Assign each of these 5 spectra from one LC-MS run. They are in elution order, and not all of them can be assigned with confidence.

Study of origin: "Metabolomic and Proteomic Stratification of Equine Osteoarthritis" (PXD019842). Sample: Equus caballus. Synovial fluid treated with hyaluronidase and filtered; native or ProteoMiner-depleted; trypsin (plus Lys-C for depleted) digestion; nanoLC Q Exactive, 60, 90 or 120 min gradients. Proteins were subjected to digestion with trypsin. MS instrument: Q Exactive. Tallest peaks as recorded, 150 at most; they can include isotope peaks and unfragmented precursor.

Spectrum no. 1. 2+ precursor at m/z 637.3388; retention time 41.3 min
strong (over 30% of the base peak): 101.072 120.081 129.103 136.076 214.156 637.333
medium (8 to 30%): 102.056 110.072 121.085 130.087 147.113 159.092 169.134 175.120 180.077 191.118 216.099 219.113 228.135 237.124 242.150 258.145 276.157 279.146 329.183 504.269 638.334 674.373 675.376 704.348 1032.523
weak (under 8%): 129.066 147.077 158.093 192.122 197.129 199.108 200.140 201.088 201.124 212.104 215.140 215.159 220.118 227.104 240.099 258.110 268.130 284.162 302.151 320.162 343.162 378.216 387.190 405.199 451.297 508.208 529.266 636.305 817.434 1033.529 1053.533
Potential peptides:
* [+57.0215]-ALSQLAEVEEK (fairly high, 90%)
Backbone bonds with an ion: 9 of 10
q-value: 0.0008
Identified fragments:
214.16 a2
637.33 precursor++
101.07 a1
129.10 y1-H2O
147.11 y1
242.15 b2
130.09 y1-NH3
1032.52 y9
276.16 y2
258.15 y2-H2O
704.35 y6
504.27 y4
329.18 b3
102.06 E immonium
215.16 a2 13C
817.43 y7
129.07 b1
1033.53 y9 13C
405.20 y3
387.19 y3-H2O

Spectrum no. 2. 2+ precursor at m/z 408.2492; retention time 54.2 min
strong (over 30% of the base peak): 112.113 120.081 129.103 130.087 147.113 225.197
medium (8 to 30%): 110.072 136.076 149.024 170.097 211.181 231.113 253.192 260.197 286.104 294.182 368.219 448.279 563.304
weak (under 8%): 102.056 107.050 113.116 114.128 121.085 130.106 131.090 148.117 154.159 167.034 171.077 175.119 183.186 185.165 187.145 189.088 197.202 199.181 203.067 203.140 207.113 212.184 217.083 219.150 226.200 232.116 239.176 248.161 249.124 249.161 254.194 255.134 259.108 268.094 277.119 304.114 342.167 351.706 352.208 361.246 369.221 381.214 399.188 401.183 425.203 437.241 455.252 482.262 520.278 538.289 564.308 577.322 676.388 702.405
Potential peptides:
* [+26.0157]-ILDSTLK (fairly high, 85%)
Backbone bonds with an ion: 6 of 6
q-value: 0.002
Identified fragments:
112.11 a1
225.20 a2
147.11 y1
129.10 y1-H2O
130.09 y1-NH3
286.10 int. DST-H2O
563.30 y5
368.22 b3
253.19 b2
260.20 y2
448.28 y4
437.24 b4-H2O
113.12 a1 13C
361.25 y3
304.11 int. DST
226.20 a2 13C
171.08 int. ST-H2O
455.25 b4
564.31 y5 13C
369.22 b3 13C
130.11 y1-H2O 13C
148.12 y1 13C
203.07 int. DS
538.29 b5-H2O
676.39 y6
189.09 int. ST
254.19 b2 13C
131.09 y1-NH3 13C

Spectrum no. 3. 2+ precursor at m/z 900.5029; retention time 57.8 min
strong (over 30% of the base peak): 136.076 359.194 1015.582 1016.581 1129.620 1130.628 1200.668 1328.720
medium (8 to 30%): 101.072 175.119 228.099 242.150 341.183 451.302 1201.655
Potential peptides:
* ISSALQANPSLTELSLR (fairly high, 90%)
Backbone bonds with an ion: 6 of 16
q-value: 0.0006
Protein's organism: Equus caballus
Identified fragments:
1015.58 y9
1016.58 y9 13C
1200.67 y11
359.19 b4
1129.62 y10
1328.72 y12
1130.63 y10 13C
175.12 y1
242.15 int. LQ
341.18 b4-H2O
101.07 Q immonium

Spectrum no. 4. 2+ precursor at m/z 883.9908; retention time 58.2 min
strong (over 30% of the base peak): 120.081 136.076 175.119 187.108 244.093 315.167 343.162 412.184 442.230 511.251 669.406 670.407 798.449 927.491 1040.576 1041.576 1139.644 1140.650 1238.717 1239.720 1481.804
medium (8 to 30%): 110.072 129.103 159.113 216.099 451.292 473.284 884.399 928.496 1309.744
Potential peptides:
* VSVN[+0.9840]GAVVLEEPVGQLR (fairly high, 90%)
Backbone bonds with an ion: 11 of 16
Protein's organism: Equus caballus
Identified fragments:
669.41 y6
1139.64 y10
1040.58 y9
1140.65 y10 13C
343.16 int. VN[+0.9840]GA
244.09 int. N[+0.9840]GA
1041.58 y9 13C
927.49 y8
798.45 y7
670.41 y6 13C
1239.72 y11 13C
511.25 b6-H2O
1481.80 y14
1238.72 y11
187.11 b2
175.12 y1
928.50 y8 13C
1309.74 y12
473.28 y4
159.11 a2

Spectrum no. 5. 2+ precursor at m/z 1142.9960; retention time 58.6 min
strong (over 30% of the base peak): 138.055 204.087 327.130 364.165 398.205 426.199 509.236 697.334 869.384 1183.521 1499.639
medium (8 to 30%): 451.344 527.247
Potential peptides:
* [+26.0157]-QGDVTC[+57.0215]VC[+57.0215]GVGWAGDGYIC[+57.0215]GK (low, 40%)
Identified fragments:
327.13 b3
364.17 y3
1183.52 y11
426.20 b4
697.33 y6
869.38 y8
398.21 a4
509.24 b5-H2O
1499.64 y14
527.25 b5